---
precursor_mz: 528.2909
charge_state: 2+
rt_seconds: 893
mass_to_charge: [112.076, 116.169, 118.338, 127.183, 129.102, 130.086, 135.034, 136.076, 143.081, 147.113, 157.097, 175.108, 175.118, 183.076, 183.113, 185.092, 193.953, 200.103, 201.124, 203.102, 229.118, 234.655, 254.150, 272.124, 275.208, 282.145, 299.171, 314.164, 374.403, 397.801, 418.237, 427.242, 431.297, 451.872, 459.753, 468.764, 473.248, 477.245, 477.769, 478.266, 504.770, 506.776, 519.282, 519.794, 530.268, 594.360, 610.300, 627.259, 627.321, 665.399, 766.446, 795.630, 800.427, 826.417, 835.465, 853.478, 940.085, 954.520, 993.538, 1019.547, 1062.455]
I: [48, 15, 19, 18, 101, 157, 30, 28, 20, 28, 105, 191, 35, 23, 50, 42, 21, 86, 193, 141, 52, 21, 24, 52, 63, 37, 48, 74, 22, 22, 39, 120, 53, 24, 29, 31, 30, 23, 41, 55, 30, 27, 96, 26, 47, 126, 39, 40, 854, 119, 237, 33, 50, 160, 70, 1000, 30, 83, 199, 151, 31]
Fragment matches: y1 = 147.11, y2 = 275.21, y4 = 431.30, y5 = 594.36, y6 = 665.40, y7 = 766.45, y8 = 853.48, y8++ = 427.24, y9 = 954.52, y9++ = 477.77, b2 = 203.10, y1-H2O = 129.10, y1-NH3 = 130.09, y8-H2O = 835.47, y8-H2O++ = 418.24, y9-H2O++ = 468.76, b2-H2O = 185.09, b3-H2O = 272.12, a2 = 175.11, prec-H2O++ = 519.28, int. GV = 157.10, imm(Y) = 136.08
Top candidate: TTSTAYGVKK - 99%
Elemental formula: C46H78N12O16; Precursor mass error: +1.3 ppm; Matched intensity: 52%; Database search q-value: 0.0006; From protein: Collagen alpha-1(XVII) chain (COL17A1, Q9UMD9); Residues: 300-309; Neutral mass: 1054.567 Da
Apparently also in the isolation window: EVAQPGPSNR [z=2] - y1 = 175.12, b2 = 229.12, y4 = 473.25, y5 = 530.27, y6 = 627.32, y8 = 826.42

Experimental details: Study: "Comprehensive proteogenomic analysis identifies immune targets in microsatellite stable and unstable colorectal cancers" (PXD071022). The sample was prepared from Homo sapiens. Sample conditions: material: primary tumor tissue (colon); clinical group: colorectal adenocarcinoma; extract: HLA class I peptides (W6/32 immunoprecipitation). Undigested sample; no protease applied. Instrument used: Orbitrap Ascend.